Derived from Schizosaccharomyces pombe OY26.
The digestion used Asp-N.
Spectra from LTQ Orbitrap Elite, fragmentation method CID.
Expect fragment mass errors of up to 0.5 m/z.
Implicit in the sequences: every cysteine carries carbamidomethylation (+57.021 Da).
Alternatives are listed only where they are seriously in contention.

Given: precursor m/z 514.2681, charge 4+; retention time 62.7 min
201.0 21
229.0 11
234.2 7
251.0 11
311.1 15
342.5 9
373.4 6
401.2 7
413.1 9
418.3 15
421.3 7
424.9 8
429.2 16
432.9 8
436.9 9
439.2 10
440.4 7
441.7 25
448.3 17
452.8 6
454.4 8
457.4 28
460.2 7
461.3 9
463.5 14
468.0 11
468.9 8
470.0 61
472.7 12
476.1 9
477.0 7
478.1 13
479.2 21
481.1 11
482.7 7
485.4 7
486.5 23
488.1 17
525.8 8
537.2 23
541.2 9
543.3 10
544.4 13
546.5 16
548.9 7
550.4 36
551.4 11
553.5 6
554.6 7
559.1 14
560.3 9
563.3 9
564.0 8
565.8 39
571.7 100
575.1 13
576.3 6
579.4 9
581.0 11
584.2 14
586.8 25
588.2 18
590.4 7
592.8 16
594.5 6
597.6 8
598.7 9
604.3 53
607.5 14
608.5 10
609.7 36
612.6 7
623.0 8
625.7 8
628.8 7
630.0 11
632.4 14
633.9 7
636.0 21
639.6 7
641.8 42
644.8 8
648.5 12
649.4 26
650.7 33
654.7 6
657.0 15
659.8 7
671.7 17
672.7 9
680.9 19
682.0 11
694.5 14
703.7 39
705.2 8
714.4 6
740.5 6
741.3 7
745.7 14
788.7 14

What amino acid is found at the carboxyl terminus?
Serine, i.e. S.

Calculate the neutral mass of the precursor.
By the relation M = (m/z − 1.00728) × 4, M is 2053.043 Da.

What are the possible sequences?
DLLHAVPSM(ox)RSHEFIAKS
Confidence in the match: high, 98%

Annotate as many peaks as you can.
y2	234.2
y4	418.3
b4-H2O	461.3
b5	550.4
b5 iso1	551.4
y15+++	571.7
y16+++	609.7
b11++	612.6
b6	649.4
b17+++	650.7
b12++	680.9
y6	694.5
y12++	703.7
y14++	788.7

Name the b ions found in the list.
b5, b6, b11, b12 and b17.